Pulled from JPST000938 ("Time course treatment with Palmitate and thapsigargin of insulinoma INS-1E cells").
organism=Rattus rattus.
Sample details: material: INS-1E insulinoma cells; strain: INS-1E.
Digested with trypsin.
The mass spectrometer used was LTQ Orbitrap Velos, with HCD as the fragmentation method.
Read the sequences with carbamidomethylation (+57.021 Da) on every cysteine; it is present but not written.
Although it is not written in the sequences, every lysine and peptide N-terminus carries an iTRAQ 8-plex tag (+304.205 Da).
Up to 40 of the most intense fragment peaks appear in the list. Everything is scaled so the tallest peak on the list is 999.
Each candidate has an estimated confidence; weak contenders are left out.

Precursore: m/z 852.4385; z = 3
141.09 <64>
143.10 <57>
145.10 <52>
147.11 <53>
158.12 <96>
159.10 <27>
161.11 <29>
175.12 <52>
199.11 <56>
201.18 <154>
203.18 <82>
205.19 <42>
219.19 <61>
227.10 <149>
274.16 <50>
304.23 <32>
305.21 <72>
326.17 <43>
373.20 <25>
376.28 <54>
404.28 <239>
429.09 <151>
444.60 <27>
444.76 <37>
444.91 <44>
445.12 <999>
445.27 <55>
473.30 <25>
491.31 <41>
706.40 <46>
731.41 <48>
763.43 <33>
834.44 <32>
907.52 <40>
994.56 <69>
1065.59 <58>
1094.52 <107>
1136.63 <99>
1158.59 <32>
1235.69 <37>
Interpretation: VSTNGSEDPEVAASGENKR
Probability correct: 99%
Theoretical neutral mass: 2554.3084 Da | Precursor error: -5.8 ppm | Share of listed intensity explained: 32% | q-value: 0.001 | Protein: E3 ubiquitin-protein ligase (Itch, A0A0G2K9T1) | Residues whose order the peaks leave open: T3-N4, S6-D8, P9-E10, G15-K18
Annotation:
* 175.12 = y1
* 305.21 = cleaved tag
* 326.17 = internal PEV
* 376.28 = a1
* 404.28 = b1
* 445.27 = y5-18^2+
* 473.30 = b2-18
* 491.31 = b2
* 706.40 = b4
* 731.41 = y11^2+
* 763.43 = b5
* 907.52 = y5
* 994.56 = y6
* 1065.59 = y7
* 1094.52 = b8
* 1136.63 = y8
* 1235.69 = y9